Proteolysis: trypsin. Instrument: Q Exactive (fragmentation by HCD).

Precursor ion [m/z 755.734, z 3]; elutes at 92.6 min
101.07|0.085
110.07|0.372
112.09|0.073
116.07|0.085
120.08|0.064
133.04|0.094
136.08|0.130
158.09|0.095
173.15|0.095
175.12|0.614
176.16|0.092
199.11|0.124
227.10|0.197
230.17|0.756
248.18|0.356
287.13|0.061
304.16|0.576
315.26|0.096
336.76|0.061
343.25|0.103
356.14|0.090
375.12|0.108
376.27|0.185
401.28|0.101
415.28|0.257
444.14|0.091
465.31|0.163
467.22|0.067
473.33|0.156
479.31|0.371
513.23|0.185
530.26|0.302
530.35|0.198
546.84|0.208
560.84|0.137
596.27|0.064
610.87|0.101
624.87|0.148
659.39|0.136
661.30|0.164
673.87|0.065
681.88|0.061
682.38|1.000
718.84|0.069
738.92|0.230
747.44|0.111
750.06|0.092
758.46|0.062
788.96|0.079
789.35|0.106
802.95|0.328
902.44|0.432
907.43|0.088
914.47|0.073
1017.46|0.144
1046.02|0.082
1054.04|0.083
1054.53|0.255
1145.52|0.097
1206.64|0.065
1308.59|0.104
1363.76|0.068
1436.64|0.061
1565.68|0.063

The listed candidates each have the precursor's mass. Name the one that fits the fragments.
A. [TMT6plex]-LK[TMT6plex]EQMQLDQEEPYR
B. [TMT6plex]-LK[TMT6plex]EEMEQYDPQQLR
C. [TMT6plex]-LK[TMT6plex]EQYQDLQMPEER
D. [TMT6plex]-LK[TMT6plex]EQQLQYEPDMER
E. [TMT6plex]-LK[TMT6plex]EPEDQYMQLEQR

The answer is C, [TMT6plex]-LK[TMT6plex]EQYQDLQMPEER.

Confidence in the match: 0.99
Annotated peaks: 101.07 immonium Q | 112.09 immonium R-NH3 | 136.08 immonium Y | 158.09 y1-NH3 | 175.12 y1 | 199.11 int. PE-CO | 227.10 int. PE | 230.17 cleaved tag | 287.13 y2-NH3 | 304.16 y2 | 315.26 a1 | 343.25 b1 | 356.14 int. PEE | 415.28 b3++ | 479.31 b4++ | 513.23 y4-NH3 | 530.26 y4 | 560.84 b5++ | 624.87 b6++ | 661.30 y5 | 673.87 b7-NH3++ | 682.38 b7++ | 738.92 b8++ | 750.06 parent-NH3+++ | 789.35 y6 | 802.95 b9++ | 902.44 y7 | 1017.46 y8 | 1145.52 y9 | 1308.59 y10 | 1363.76 b7 | 1436.64 y11 | 1565.68 y12